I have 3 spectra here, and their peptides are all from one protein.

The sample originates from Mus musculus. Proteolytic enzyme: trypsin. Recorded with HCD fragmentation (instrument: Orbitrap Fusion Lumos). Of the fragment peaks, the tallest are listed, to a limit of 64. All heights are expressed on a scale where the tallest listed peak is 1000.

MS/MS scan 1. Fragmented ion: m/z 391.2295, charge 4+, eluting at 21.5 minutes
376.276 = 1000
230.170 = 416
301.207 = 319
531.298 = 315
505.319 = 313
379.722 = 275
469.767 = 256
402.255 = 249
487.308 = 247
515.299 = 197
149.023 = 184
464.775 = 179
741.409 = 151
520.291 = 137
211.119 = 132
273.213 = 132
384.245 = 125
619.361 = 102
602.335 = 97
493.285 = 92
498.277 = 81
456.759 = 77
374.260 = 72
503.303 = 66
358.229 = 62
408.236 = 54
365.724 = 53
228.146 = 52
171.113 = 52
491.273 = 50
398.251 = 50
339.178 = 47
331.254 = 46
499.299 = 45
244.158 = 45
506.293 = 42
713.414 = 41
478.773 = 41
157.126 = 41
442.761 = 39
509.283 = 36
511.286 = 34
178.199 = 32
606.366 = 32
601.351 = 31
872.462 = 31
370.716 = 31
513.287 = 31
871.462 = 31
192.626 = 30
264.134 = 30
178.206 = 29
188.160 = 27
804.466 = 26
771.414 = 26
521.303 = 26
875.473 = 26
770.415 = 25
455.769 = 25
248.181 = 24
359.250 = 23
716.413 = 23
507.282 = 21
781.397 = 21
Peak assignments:
- y1, 376.276
- y2, 505.319
- y3, 606.366
- y5, 804.466
- b1, 301.207
- b2, 402.255
- b3, 531.298
- b4, 602.335
- b5^2+, 379.722
- b7^2+, 478.773
- y1-NH3, 359.250
- y2-H2O, 487.308
- y2-H2O^2+, 244.158
- b2-H2O, 384.245
- b3-H2O, 513.287
- b5-NH3, 741.409
- b5-H2O^2+, 370.716
- b7-H2O^2+, 469.767
- b8-H2O^2+, 520.291
- a1, 273.213
- a2, 374.260
- a3, 503.303
- precursor^3+, 521.303
- int AR, 228.146
- cleaved tag, 230.170
Sequence: [+229.1629]-ATEARPTTEK[+229.1629]
Conf.: confident, 99%

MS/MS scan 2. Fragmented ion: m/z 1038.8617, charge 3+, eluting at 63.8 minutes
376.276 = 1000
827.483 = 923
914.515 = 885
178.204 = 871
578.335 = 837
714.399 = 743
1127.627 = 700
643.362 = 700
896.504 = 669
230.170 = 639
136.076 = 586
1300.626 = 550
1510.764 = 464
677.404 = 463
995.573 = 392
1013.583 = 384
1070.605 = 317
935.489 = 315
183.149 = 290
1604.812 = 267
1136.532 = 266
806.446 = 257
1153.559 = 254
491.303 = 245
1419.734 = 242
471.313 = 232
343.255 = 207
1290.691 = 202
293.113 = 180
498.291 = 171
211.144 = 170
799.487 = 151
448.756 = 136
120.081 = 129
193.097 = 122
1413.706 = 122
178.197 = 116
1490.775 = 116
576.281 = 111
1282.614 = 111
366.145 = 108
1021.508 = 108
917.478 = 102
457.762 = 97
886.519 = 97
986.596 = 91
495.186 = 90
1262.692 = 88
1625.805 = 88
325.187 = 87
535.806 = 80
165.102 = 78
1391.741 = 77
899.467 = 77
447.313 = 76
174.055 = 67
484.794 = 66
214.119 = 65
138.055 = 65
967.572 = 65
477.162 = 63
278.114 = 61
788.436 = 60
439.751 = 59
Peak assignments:
- y1, 376.276
- y2, 491.303
- y3, 578.335
- y4, 677.404
- y5, 806.446
- y6, 935.489
- y7, 1153.559
- y8, 1300.626
- y9, 1413.706
- y10, 1510.764
- b1, 343.255
- b2, 471.313
- b4, 643.362
- b5, 714.399
- b6, 827.483
- b7, 914.515
- b8, 1013.583
- b9, 1070.605
- b10, 1127.627
- b11, 1290.691
- b12, 1419.734
- b13, 1490.775
- b14, 1604.812
- y5-H2O, 788.436
- y6-H2O, 917.478
- y7-NH3, 1136.532
- y8-H2O, 1282.614
- b7-H2O, 896.504
- b8-H2O, 995.573
- a6, 799.487
- a7, 886.519
- a11, 1262.692
- a12, 1391.741
- int PI-CO, 183.149
- int PI, 211.144
- int VGG, 214.119
- int GGY, 278.114
- int YE, 293.113
- int NPI, 325.187
- int FW[+31.9898], 366.145
- int W[+31.9898]EE, 477.162
- int FW[+31.9898]E, 495.186
- int PIFW[+31.9898], 576.281
- imm. F, 120.081
- imm. Y, 136.076
- cleaved tag, 230.170
Sequence: [+229.1629]-LQGDALSVGGYEANPIFW[+31.9898]EEVSDK[+229.1629]
Conf.: fairly confident, 90%

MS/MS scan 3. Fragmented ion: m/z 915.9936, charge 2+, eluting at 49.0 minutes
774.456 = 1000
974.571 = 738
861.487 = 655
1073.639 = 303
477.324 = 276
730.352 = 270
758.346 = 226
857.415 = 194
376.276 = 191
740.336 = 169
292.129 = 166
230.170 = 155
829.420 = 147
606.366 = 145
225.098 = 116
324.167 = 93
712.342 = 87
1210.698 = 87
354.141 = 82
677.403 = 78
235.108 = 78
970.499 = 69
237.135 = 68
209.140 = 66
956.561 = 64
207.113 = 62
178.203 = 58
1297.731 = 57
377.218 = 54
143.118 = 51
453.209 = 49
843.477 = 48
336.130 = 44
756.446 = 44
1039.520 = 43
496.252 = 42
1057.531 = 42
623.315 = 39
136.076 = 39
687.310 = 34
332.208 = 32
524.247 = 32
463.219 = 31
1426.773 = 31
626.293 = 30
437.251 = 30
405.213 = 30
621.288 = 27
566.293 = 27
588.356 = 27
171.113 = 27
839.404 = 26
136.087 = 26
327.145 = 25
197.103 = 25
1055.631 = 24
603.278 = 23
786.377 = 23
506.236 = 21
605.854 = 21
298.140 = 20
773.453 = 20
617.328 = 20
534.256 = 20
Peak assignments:
- y1, 376.276
- y2, 477.324
- y3, 606.366
- y4, 677.403
- y5, 774.456
- y6, 861.487
- y7, 974.571
- y8, 1073.639
- y9, 1210.698
- y9^2+, 605.854
- y10, 1297.731
- y11, 1426.773
- b2, 235.108
- b3, 292.129
- b4, 405.213
- b5, 534.256
- b6, 621.288
- b7, 758.346
- b8, 857.415
- b9, 970.499
- b10, 1057.531
- y3-H2O, 588.356
- y5-H2O, 756.446
- y6-H2O, 843.477
- y7-H2O, 956.561
- y8-H2O, 1055.631
- b6-H2O, 603.278
- b7-H2O, 740.336
- b8-H2O, 839.404
- b10-H2O, 1039.520
- a2, 207.113
- a4, 377.218
- a7, 730.352
- a8, 829.420
- int GI-CO, 143.118
- int GI, 171.113
- int SH-CO, 197.103
- int HV-CO, 209.140
- int SH, 225.098
- int HV, 237.135
- int PAE, 298.140
- int SHV, 324.167
- int ESH-H2O, 336.130
- int ESH, 354.141
- int SHVL, 437.251
- int ESHV, 453.209
- int YGIE, 463.219
- imm. Y, 136.076
- cleaved tag, 230.170
Sequence: AYGIESHVLSPAETK[+229.1629]
Conf.: confident, 99%

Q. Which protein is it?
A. Sarcosine dehydrogenase, mitochondrial (Sardh, Q99LB7).

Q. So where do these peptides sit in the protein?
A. ATEARPTTEK (29-38), AYGIESHVLSPAETK (175-189), LQGDALSVGGYEANPIFWEEVSDK (322-345).

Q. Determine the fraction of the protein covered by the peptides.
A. They cover 49 of 919 residues (5%).